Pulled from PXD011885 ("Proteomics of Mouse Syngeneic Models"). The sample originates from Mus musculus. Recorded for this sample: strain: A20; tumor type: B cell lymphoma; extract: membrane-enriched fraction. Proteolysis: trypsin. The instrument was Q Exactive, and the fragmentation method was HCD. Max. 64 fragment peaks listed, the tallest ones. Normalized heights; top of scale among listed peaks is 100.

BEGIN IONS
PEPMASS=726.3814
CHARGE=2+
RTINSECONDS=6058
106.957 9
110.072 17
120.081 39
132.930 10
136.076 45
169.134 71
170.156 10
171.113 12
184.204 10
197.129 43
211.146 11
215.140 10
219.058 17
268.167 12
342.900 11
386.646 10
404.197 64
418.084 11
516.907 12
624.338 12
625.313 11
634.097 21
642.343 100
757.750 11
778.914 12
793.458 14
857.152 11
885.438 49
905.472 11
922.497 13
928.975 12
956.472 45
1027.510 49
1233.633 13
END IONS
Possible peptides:
- LDPVAAGWPPC[+57.0215]LR (90%)
Modified residues: carbamidomethylation on C11
Mass error: +6.3 ppm
Cleavages seen: 5 of 12
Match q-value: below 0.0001
Stretches of unproven order: L1-V4, P9-R13
Labelled peaks:
268.167: internal-PVA
624.338: b7
625.313: y5-NH3
642.343: y5
885.438: y7
956.472: y8
1027.510: y9